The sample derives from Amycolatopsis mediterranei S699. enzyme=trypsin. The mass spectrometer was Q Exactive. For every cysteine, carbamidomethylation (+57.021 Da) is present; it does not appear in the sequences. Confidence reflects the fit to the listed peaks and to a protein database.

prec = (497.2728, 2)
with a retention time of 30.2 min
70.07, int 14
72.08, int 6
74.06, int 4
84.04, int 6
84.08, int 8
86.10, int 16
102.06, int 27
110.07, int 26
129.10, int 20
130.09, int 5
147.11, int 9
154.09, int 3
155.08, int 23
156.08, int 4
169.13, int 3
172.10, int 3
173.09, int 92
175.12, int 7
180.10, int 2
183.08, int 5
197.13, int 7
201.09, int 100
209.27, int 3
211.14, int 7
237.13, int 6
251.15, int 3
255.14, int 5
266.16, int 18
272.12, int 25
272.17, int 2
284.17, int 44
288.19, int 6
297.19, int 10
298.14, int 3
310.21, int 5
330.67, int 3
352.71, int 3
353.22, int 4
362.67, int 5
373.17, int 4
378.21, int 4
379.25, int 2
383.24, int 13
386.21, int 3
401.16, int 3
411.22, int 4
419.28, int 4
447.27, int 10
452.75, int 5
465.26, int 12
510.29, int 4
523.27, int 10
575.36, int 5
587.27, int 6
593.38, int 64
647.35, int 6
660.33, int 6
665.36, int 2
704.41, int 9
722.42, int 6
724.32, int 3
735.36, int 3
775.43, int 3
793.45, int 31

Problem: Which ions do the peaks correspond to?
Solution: b2 = 201.09; a2 = 173.09; y5 = 593.38; y2 = 284.17; y7 = 793.45; imm(E) = 102.06; imm(H) = 110.07; b3 = 272.12; y1-H2O = 129.10; y2-H2O = 266.16; imm(L/I) = 86.10; imm(P) = 70.07; y3 = 383.24; int(PLVH) = 447.27; y5 2+ = 297.19; y6-H2O = 704.41; y1 = 147.11; imm(K-NH3) = 84.08; int(PL) = 211.14; imm(E-H2O) = 84.04; imm(V) = 72.08; int(VH) = 237.13; y6 = 722.42; int(PLV) = 310.21; b2-H2O = 183.08; y1-NH3 = 130.09; y8-H2O 2+ = 452.75; a4 = 373.17; int(AEPL) = 411.22; y6-H2O 2+ = 352.71; b4 = 401.16; int(AEP) = 298.14

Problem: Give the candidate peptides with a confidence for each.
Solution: AEAEPLVHK
Match confidence: very high, 99%

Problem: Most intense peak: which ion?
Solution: The peak at m/z 201.09 comes from b2, that is, the first 2 residues (AE), charge 1+.

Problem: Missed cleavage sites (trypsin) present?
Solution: No site was missed.

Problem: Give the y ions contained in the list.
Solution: y1, y2, y3, y5, y6 and y7.